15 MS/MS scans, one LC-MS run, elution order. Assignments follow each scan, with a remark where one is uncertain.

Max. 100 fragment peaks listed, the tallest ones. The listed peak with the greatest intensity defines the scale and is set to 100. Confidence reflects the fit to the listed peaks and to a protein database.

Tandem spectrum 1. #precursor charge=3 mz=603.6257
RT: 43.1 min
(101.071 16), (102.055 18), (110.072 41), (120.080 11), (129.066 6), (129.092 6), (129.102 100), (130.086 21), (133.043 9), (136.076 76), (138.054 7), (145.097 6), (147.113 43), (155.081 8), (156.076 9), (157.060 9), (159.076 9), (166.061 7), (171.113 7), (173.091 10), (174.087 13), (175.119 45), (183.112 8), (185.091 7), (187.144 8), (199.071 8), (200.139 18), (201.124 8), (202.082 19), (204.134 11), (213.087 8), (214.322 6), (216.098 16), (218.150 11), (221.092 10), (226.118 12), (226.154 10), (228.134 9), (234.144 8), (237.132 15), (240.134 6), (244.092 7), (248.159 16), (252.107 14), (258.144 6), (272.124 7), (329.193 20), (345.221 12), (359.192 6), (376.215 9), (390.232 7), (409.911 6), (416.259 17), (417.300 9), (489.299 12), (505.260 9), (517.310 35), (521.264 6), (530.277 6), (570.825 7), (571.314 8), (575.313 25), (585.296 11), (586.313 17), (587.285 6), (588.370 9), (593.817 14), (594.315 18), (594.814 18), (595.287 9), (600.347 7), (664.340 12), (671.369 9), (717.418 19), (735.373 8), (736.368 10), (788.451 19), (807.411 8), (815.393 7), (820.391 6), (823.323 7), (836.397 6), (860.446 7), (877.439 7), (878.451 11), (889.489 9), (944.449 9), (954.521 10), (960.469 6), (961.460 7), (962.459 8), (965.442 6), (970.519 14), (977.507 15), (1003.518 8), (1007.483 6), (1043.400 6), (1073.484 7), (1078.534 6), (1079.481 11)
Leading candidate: YGNGPKPTEEAM(ox)TAAVR selected as M+1
Conf.: 0.99
Modified residues: oxidation on M12 | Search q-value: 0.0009 | Residues whose order the peaks leave open: Y1-G2, N3-T8, A15-V16
Fragment assignments:
mz,ion
102.055,imm E
136.076,imm Y
175.119,y1
221.092,b2
345.221,y3
359.192,y7-H2O++
416.259,y4
517.310,y5
587.285,y11-H2O++
600.347,y6-CH4SO
664.340,y6
735.373,y7
815.393,b8
944.449,b9
1073.484,b10

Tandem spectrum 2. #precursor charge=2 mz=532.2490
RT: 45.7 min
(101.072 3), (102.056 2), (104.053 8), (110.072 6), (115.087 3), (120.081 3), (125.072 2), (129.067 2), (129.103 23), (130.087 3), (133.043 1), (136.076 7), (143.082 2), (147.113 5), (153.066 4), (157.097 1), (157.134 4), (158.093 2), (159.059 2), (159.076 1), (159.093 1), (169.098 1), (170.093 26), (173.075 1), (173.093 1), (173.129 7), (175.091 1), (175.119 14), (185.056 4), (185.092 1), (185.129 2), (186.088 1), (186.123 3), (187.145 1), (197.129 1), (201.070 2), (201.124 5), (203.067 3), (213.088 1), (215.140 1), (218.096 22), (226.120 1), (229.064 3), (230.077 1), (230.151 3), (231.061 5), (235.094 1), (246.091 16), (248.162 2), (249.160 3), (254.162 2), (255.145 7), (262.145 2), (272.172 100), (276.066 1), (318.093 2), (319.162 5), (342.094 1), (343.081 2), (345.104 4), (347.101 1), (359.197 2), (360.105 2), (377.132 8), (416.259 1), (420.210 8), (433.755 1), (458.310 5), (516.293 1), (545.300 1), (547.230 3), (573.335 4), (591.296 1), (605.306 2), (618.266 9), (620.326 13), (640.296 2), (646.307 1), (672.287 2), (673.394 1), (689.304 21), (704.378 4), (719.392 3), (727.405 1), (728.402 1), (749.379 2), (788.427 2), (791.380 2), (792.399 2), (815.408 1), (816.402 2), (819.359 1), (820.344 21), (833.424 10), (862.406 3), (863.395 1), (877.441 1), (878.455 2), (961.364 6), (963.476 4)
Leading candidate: DDNVSITGDK
Conf.: 0.90
Modified residues: none | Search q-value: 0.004 | Residues whose order the peaks leave open: S5-I6, G8-D9
Fragment assignments:
mz,ion
129.103,y1-H2O
130.087,y1-NH3
147.113,y1
203.067,a2
231.061,b2
319.162,y3
345.104,b3
420.210,y4
620.326,y6
719.392,y7
816.402,y8-NH3

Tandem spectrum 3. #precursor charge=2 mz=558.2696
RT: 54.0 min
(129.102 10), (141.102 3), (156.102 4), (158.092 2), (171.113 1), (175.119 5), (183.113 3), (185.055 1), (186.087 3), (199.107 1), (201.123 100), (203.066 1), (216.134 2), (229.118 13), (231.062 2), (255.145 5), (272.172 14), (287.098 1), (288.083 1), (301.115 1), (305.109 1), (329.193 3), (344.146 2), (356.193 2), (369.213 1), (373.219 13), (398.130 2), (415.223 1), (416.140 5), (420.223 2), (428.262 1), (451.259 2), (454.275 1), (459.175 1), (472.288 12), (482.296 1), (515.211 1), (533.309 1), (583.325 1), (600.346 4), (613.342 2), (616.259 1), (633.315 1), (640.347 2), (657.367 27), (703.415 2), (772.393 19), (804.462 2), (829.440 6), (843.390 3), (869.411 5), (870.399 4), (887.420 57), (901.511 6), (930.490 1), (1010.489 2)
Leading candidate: unknown

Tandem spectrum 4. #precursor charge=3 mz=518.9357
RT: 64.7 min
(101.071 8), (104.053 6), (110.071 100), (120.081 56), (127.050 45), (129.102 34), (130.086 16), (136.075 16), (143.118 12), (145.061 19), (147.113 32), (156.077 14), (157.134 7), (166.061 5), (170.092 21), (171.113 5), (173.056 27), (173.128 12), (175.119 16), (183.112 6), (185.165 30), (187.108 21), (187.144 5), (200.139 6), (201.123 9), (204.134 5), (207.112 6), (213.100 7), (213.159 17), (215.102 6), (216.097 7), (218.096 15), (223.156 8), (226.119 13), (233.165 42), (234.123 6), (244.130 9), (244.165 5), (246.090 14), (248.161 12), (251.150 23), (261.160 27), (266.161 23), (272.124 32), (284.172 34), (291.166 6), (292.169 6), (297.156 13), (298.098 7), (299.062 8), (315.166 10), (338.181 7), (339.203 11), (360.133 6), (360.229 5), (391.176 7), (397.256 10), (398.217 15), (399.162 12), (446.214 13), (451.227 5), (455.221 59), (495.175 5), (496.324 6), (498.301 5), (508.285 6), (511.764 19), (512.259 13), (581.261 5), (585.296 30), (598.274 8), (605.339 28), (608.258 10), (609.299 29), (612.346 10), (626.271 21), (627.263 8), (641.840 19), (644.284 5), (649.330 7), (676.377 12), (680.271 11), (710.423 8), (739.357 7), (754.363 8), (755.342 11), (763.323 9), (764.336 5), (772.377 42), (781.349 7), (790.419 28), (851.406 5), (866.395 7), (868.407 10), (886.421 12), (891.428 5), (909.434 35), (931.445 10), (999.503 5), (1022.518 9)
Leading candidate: GDVIFLHC(cam)NTLHK selected as M+1
Conf.: 0.99
Modified residues: carbamidomethylation on C8 | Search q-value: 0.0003 | Residues whose order the peaks leave open: G1-D2
Fragment assignments:
mz,ion
110.071,imm H
120.081,imm F
129.102,y1-H2O
130.086,y1-NH3
145.061,a2
147.113,y1
173.056,b2
244.130,a3
266.161,y2-H2O
272.124,b3
284.172,y2
360.229,int VIF
397.256,y3
398.217,int FLH
446.214,y7-H2O++
455.221,y7++
498.301,y4
511.764,y8++
585.296,y9++
612.346,y5
641.840,y10++
754.363,y6-H2O
772.377,y6
891.428,y7-H2O
909.434,y7
1022.518,y8

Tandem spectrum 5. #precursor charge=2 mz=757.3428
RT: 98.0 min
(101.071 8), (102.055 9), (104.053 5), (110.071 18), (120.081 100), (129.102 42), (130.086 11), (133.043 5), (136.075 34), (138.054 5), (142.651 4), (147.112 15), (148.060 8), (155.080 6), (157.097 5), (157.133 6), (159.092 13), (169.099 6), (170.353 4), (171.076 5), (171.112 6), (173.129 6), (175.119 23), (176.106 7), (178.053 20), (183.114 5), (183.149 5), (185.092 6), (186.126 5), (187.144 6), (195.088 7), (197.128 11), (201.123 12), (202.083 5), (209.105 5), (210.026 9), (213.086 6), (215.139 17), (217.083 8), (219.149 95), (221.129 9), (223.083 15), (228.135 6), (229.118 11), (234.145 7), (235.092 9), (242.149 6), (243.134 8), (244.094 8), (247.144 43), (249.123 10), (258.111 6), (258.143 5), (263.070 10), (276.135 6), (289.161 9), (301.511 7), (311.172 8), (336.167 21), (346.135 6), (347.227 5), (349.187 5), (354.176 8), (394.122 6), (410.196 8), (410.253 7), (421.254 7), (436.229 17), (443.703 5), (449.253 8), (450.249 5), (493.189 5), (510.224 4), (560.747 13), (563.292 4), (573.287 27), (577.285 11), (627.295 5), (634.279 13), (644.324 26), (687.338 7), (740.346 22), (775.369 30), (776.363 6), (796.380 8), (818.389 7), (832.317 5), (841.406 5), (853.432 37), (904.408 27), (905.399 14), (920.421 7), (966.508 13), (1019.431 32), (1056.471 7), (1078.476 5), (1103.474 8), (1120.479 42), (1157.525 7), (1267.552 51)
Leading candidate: FVFTDEMAHFNR
Conf.: 0.90
Modified residues: none | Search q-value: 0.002 | Residues whose order the peaks leave open: F1-V2
Fragment assignments:
mz,ion
102.055,imm E
104.053,imm M
110.071,imm H
120.081,imm F
175.119,y1
209.105,int AH
217.083,int TD
219.149,a2
221.129,int FT-CO
247.144,b2
249.123,int FT
289.161,y2
436.229,y3
443.703,y7-H2O++
493.189,int FTDE
510.224,y8++
560.747,y9++
573.287,y4
627.295,y5-NH3
634.279,y10++
644.324,y5
775.369,y6
904.408,y7
1019.431,y8
1078.476,b9
1120.479,y9
1267.552,y10

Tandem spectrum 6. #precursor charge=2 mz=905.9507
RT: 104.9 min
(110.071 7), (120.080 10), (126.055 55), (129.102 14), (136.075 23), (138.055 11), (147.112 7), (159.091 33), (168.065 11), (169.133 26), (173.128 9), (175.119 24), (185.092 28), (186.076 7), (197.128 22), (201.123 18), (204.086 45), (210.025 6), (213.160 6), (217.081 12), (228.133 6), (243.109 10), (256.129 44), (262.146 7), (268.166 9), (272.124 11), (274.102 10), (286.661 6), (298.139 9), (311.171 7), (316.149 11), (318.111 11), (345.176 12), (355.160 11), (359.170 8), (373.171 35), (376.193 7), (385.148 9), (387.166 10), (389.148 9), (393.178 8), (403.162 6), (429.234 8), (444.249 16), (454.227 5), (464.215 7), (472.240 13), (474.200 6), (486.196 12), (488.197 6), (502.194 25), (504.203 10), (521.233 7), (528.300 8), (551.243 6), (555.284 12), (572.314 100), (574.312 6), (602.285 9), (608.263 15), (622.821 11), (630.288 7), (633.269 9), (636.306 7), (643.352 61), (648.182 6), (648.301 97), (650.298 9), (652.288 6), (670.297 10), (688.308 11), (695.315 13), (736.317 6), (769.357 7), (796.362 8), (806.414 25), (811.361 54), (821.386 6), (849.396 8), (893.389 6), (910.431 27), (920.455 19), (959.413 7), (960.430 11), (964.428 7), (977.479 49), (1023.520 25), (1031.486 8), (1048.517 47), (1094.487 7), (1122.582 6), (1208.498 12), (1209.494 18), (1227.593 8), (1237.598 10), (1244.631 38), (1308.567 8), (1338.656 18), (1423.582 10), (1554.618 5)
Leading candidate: VTDGVTDVIVYPSAMDK selected as M+1
Conf.: 0.99
Modified residues: none | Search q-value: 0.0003 | Residues whose order the peaks leave open: V1-T2, M15-D16
Fragment assignments:
mz,ion
129.102,y1-H2O
136.075,imm Y
147.112,y1
173.128,a2
201.123,b2
256.129,int PSA
272.124,int DGV
274.102,int TDG
298.139,b3-H2O
316.149,b3
318.111,int AMD
345.176,a4
355.160,b4-H2O
373.171,b4
387.166,int PSAM
393.178,y3
429.234,int TDVI
454.227,b5-H2O
464.215,y4
472.240,b5
502.194,int PSAMD
551.243,y5
630.288,y6-H2O
648.301,y6
670.297,b7-H2O
688.308,b7
811.361,y7
910.431,y8
1023.520,y9
1122.582,y10
1237.598,y11
1338.656,y12

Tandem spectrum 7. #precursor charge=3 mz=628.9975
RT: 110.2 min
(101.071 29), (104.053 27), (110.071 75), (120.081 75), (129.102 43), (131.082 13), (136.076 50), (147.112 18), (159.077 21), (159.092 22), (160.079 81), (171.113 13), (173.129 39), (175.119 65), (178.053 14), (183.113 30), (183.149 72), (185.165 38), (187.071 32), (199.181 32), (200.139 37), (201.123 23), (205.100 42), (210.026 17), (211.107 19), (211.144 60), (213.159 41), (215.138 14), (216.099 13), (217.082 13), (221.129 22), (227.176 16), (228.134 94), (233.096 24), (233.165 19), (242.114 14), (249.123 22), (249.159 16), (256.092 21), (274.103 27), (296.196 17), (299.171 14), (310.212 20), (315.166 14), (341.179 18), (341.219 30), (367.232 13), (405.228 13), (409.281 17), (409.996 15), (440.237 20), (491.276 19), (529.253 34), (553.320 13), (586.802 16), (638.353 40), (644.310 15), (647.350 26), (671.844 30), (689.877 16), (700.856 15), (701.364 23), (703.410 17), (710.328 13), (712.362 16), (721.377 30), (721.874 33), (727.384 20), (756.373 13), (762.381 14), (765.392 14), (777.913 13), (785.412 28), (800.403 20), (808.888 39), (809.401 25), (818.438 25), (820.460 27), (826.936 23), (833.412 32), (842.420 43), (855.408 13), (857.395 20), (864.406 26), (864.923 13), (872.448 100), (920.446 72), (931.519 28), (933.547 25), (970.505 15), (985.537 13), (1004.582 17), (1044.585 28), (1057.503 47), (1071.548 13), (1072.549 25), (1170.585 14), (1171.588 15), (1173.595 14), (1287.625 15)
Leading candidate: MTPLVATLHSADLEMVR selected as M+1
Conf.: 0.99
Modified residues: none | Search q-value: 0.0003 | Residues whose order the peaks leave open: M1-T2, A6-T7, L13-E14, M15-V16
Fragment assignments:
mz,ion
104.053,imm M
110.071,imm H
175.119,y1
205.100,a2
233.096,b2
256.092,int SAD-H2O
274.103,int SAD
310.212,int PLV
405.228,y3
529.253,y9++
647.350,y5
671.844,y12++
712.362,y13-H2O++
721.377,y13++
721.874,y13++ M+1
762.381,y6
777.913,y14++
833.412,y7
920.446,y8
1057.503,y9
1170.585,y10
1171.588,y10 M+1

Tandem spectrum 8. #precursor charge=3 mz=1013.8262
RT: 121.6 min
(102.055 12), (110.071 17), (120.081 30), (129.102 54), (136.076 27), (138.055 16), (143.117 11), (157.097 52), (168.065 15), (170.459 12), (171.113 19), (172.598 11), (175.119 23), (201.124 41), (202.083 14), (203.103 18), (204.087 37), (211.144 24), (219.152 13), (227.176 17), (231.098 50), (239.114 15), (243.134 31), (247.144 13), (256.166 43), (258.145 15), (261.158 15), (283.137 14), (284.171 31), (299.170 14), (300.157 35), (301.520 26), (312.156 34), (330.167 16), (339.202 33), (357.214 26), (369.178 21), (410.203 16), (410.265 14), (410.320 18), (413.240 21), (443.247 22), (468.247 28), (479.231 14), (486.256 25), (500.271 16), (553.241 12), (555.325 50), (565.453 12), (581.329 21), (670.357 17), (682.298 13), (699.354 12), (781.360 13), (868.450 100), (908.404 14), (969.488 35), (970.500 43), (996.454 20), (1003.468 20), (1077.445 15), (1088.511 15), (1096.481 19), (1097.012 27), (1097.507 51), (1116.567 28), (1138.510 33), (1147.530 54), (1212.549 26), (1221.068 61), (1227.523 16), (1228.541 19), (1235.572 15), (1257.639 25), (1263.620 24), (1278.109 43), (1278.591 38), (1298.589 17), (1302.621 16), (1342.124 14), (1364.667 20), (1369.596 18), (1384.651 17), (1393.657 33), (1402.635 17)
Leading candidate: GVVTELFTTTTAEGHETFFTPTDLGTHK selected as M+2
Conf.: 0.90
Modified residues: none | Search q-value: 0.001 | Residues whose order the peaks leave open: G1-V2, L6-E16, P21-T22, L24-T26, H27-K28
Fragment assignments:
mz,ion
102.055,imm E
110.071,imm H
120.081,imm F
129.102,a2
157.097,b2
256.166,b3
284.171,y2
300.157,int TPT
312.156,int VTE-H2O
330.167,int VTE
339.202,b4-H2O
357.214,b4
443.247,int VTEL
468.247,b5-H2O
486.256,b5
555.325,y5
581.329,b6-H2O
670.357,y6
868.450,y8
969.488,y9
970.500,y9 M+1
1116.567,y10
1263.620,y11
1364.667,y12

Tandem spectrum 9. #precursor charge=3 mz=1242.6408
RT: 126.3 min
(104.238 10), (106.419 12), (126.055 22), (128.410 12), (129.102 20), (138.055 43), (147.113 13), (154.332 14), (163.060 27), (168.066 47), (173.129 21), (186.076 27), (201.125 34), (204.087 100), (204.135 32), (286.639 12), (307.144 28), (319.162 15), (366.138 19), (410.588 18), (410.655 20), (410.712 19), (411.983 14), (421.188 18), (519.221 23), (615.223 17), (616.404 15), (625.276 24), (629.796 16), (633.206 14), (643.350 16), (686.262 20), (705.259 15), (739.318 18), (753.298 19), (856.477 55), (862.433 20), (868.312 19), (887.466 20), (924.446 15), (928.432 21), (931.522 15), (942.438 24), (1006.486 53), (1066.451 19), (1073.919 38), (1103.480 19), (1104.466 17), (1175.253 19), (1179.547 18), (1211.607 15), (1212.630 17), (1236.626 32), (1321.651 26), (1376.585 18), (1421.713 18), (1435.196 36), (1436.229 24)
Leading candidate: DFEDNRIPRDEWPNVKPTLVYGQVPVLEVDGK selected as M+1
Conf.: 0.90
Modified residues: none | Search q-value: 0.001 | Residues whose order the peaks leave open: D1-D10, E11-V15, P17-V20, Y21-G22, Q23-V24, P25-V29
Fragment assignments:
mz,ion
129.102,y1-H2O
147.113,y1
204.135,y2
319.162,y3
629.796,b10++
643.350,y12-H2O++
856.477,y8
942.438,b15++
1006.486,b16++
1211.607,b20++
1236.626,precursor-NH3+++
1321.651,b22++
1435.196,b24++

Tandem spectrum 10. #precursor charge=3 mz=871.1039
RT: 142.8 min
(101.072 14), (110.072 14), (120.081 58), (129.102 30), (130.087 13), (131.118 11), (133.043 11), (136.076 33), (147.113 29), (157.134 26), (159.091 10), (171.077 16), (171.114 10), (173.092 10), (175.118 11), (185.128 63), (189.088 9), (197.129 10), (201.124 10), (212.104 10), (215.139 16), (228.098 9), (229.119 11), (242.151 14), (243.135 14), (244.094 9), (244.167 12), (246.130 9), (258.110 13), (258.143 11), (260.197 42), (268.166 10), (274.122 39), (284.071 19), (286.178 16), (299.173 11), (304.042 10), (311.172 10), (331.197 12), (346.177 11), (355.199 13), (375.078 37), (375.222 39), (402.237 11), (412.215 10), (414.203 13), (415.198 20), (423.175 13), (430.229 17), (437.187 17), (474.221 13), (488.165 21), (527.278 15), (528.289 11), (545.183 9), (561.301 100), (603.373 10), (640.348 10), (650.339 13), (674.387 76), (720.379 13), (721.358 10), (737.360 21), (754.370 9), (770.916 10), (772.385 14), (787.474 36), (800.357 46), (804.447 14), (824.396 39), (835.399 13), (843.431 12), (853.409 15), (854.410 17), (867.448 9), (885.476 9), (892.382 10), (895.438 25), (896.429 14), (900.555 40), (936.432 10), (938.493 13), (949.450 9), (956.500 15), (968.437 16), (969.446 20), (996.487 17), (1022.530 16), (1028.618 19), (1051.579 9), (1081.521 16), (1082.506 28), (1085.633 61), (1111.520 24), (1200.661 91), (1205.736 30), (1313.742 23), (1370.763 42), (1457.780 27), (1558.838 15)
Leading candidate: C(pyrocam)C(cam)ALGC(cam)SVLC(cam)IEPAISVRPIQPK
Conf.: 0.40
Fragment assignments:
mz,ion
101.072,imm Q
129.102,y1-H2O
130.087,y1-NH3
133.043,imm C(cam)
147.113,y1
244.167,y2
304.042,b2
355.199,y3-NH3
375.078,b3
488.165,b4
545.183,b5
603.373,y11++
804.447,y14++
1111.520,b20-H2O++
1205.736,y11

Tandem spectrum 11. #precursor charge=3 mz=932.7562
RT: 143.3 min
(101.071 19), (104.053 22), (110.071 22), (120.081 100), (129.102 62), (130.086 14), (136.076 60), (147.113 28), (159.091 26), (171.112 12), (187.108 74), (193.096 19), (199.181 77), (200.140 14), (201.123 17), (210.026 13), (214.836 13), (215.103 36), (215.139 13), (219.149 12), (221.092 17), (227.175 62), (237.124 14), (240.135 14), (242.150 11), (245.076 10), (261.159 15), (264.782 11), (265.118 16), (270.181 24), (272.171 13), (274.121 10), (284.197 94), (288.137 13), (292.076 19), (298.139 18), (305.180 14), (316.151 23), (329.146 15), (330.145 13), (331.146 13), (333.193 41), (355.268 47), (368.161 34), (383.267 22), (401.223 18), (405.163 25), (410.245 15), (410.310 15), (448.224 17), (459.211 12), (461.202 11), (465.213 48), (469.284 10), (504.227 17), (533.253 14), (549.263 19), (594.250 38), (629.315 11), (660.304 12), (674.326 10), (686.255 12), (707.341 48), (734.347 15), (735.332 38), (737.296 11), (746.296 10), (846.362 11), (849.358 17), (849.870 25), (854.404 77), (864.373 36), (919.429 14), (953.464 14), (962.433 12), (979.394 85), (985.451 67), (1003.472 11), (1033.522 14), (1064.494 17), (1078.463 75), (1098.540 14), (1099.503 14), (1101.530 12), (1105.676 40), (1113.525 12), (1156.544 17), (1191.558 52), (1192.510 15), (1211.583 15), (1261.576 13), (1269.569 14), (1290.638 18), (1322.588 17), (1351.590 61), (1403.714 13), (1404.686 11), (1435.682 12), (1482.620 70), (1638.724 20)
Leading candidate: DVTYEEAKQFADENGLMFLEC(cam)SAK selected as M+1
Conf.: 0.90
Alternative assignments: DVTYEEAKQFADEN(deam)GLMFLEC(cam)SAK (confidence 0.10)
Deamidation and a 13C precursor both add about 1 Da.
Modified residues: carbamidomethylation on C21 | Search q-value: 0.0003 | Residues whose order the peaks leave open: D1-V2, Y4-E6, A7-Q9, F10-G15, S22-A23
Fragment assignments, taking the likeliest candidate:
mz,ion
101.071,imm Q
104.053,imm M
120.081,imm F
129.102,y1-H2O
130.086,y1-NH3
136.076,imm Y
147.113,y1
187.108,a2
200.140,y2-H2O
201.123,y2-NH3
215.103,b2
298.139,b3-H2O
305.180,y3
316.151,b3
461.202,b4-H2O
465.213,y4
594.250,y5
707.341,y6
737.296,b6
849.358,b15++
854.404,y7
962.433,b17-H2O++
985.451,y8
1064.494,b9
1098.540,y9

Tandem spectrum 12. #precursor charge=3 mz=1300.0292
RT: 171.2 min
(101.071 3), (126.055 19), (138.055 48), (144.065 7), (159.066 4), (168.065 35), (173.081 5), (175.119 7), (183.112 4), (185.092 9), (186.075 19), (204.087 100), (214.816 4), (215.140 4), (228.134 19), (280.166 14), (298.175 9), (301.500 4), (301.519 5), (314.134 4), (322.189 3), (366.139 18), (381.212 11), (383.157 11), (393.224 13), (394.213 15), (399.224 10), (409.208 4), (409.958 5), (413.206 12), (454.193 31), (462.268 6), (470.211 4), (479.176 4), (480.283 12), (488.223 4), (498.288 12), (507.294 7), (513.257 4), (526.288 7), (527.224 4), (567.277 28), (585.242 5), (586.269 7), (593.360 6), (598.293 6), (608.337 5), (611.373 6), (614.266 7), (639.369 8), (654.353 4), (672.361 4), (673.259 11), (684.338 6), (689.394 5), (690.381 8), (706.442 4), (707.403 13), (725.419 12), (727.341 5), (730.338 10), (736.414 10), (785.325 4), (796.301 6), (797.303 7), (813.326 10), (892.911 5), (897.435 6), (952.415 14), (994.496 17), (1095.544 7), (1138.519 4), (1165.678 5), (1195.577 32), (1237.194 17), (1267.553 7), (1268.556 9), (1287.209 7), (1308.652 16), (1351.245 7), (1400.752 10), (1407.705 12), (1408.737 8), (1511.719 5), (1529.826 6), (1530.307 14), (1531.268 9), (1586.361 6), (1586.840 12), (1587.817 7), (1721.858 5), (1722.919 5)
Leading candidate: LNPSITVIGSDVQVPSEVIILN(deam)SIVLPNKELSGC(cam)YK selected as M+1
Conf.: 0.80
Alternative assignments: LNPSITVIGSDVQ(deam)VPSEVIILNSIVLPNKELSGC(cam)YK selected as M+1 (confidence 0.10)
Fragment assignments, taking the likeliest candidate:
mz,ion
101.071,imm Q
228.134,b2
280.166,int PSI-H2O
298.175,int PSI
314.134,int PSE
394.213,b4-H2O
399.224,int PSIT
470.211,y3
498.288,int PSITV
507.294,b5-H2O
526.288,int PSEVI
527.224,y4
598.293,y10++
608.337,b6-H2O
611.373,int PSITVI
614.266,y5
639.369,int PSEVII
707.403,b7-H2O
725.419,b7
727.341,y6
1195.577,y10
1287.209,y23++
1308.652,y11
1351.245,y24++
1400.752,y25++
1407.705,y12
1530.307,y28++
1586.840,y29++

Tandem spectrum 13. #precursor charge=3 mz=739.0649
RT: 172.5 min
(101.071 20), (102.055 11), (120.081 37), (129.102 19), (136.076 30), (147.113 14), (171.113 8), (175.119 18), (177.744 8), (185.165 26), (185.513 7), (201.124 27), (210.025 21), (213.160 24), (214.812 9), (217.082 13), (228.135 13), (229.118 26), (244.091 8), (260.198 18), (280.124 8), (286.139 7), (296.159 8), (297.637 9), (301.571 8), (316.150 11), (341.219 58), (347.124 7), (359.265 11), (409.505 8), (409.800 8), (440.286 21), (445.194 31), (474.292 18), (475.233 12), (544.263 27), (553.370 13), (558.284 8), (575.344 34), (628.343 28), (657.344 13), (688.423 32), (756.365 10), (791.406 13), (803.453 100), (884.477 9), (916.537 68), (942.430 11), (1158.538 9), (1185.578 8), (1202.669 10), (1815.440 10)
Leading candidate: VLQVLDTDEDGLIDITDVLK selected as M+1
Conf.: 0.99
Modified residues: none | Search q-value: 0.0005 | Residues whose order the peaks leave open: V1-L2, D6-D8, E9-G11
Fragment assignments:
mz,ion
101.071,imm Q
102.055,imm E
129.102,y1-H2O
147.113,y1
171.113,int GL
185.165,a2
201.124,int LD-CO
213.160,b2
217.082,int DT
228.135,int QV
229.118,int LD
260.198,y2
286.139,int DGL
316.150,int TDV
341.219,b3
359.265,y3
440.286,b4
445.194,int LDTD
474.292,y4
553.370,b5
575.344,y5
657.344,y12-NH3++
688.423,y6
803.453,y7
884.477,b8
916.537,y8
1185.578,b11

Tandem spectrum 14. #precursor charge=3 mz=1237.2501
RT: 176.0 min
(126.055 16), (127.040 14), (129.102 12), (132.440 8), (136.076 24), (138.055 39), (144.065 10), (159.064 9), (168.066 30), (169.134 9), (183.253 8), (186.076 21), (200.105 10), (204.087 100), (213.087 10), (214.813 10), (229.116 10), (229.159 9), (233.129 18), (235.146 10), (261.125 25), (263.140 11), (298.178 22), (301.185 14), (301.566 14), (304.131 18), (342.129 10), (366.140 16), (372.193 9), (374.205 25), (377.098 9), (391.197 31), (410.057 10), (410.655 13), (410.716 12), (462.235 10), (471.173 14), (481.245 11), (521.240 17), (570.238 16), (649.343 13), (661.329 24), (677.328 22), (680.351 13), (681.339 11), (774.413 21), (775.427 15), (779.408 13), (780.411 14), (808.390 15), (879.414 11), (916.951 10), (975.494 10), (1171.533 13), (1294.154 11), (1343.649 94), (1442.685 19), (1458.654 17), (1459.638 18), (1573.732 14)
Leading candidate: YVAQAFVEGDSYQPYLM(ox)GVMVPDEEVIQEWAK selected as M+2
Conf.: 0.65
Alternative assignments: YVAQAFVEGDSYQPYLMGVM(ox)VPDEEVIQEWAK selected as M+2 (confidence 0.15); YVAQAFVEGDSYQP(ox)YLMGVMVPDEEVIQEWAK selected as M+2 (confidence 0.10)
Same sequence; the site is what is uncertain.
Fragment assignments, taking the likeliest candidate:
mz,ion
129.102,y1-H2O
136.076,imm Y
235.146,a2
263.140,b2
304.131,int M(ox)GV
342.129,int PDE
374.205,int PYL
462.235,b4
471.173,int PDEE
521.240,int PYLM(ox)
570.238,int PDEEV
661.329,y5
677.328,int PYLM(ox)GV
774.413,y6
779.408,b7
780.411,b7 M+1
1343.649,y11
1458.654,b13

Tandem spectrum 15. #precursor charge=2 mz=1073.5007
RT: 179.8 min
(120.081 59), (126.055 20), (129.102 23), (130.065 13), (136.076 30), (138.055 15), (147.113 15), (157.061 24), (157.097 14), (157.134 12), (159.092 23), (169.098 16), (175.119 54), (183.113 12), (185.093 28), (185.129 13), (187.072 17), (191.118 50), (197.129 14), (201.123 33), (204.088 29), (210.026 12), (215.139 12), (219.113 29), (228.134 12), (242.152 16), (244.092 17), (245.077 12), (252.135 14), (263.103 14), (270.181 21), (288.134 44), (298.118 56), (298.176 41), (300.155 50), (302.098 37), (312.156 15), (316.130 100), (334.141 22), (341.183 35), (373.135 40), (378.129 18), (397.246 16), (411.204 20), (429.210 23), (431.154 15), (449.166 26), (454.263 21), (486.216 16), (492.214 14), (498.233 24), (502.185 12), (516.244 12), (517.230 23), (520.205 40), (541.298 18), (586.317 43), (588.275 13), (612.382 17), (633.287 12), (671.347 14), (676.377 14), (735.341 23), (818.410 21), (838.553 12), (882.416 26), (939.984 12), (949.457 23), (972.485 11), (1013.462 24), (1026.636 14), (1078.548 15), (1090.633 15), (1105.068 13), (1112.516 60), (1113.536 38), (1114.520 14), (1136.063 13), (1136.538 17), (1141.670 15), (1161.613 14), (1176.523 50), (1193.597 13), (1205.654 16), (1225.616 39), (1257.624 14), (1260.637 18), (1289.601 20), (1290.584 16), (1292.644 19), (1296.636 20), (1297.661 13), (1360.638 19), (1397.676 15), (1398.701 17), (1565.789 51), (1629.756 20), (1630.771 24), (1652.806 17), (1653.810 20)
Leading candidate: EWISPATAIYMFGQM(ox)LDR selected as M+1
Conf.: 0.90
Modified residues: oxidation on M15 | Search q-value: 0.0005 | Residues whose order the peaks leave open: E1-W2, P5-T7, G13-D17
Fragment assignments:
mz,ion
120.081,imm F
136.076,imm Y
159.092,imm W
175.119,y1
288.134,a2
298.118,b2-H2O
298.176,int ISP
316.130,b2
341.183,int PATA
411.204,b3-H2O
429.210,b3
454.263,int PATAI
498.233,b4-H2O
516.244,b4
671.347,y6-CH4SO
735.341,y6
818.410,y7-CH4SO
882.416,y7
949.457,y8-CH4SO
1013.462,y8
1112.516,y9-CH4SO
1176.523,y9
1289.601,y10
1296.636,y11-CH4SO
1360.638,y11
1629.756,y14
1630.771,y14 M+1
1652.806,y15-CH4SO
1653.810,y15-CH4SO M+1

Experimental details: Sample source (organism): Dreissena rostriformis bugensis. Quagga mussels (Dreissena bugensis) were exposed for nine days to microplastic particles of polyamide, polyethylene terephthalate, polystyrene or polylactic acid, or to ground mussel shell as a natural particle control. Behaviour, antioxidant enzyme activity and the digestive gland proteome were compared between exposure groups. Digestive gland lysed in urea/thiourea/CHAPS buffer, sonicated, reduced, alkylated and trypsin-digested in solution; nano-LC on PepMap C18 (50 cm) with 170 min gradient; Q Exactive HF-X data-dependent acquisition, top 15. Sample conditions: material: digestive gland. Digestion: trypsin. The experiment used Q Exactive HF-X as its mass spectrometer.